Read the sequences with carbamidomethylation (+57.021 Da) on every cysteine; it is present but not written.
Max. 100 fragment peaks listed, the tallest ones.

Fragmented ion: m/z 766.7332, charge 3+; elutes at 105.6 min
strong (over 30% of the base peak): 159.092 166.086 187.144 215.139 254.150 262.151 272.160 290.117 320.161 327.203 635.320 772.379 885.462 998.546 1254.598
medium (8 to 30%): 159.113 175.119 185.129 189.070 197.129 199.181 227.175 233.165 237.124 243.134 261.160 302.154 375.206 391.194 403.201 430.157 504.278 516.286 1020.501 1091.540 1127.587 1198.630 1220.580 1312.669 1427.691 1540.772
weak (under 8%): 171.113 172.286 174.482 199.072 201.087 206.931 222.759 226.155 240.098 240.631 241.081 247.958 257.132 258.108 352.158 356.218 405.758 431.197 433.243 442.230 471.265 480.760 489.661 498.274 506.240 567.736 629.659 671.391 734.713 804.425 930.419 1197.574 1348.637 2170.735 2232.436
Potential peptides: {"ITGMLLEIDNAELLHMLESR": 0.99}
Modified residues: none
Theoretical neutral mass: 2297.1759 Da
Share of listed intensity explained: 58%
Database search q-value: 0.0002
Precursor neutral mass: 2297.178 Da
Order not shown by the fragments: I1-T2, L6-E7
What each peak is: y1 +R at 175.12; y2 +S at 262.15; y3 +E at 391.19; y4 +L at 504.28; y5 +M at 635.32; y6 +H at 772.38; y7 +L at 885.46; y8 +L at 998.55; y9 +E at 1127.59; y10 +A at 1198.63; y11 +N at 1312.67; y12 +D at 1427.69; y13 +I at 1540.77; b2 +IT at 215.14; b3 +G at 272.16; b4 +M at 403.20; b5 +L at 516.29; b2-H2O at 197.13; b3-H2O at 254.15; b5-H2O at 498.27; a2 at 187.14; a4 at 375.21; internal-GM at 189.07; internal-LL-CO at 199.18; internal-AE at 201.09; internal-LL at 227.18; internal-LE at 243.13; internal-TGM at 290.12; internal-GML at 302.15; internal-LLE at 356.22; internal-DNAE at 430.16

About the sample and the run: Peptides were produced with trypsin as the protease. Source instrument: Q Exactive.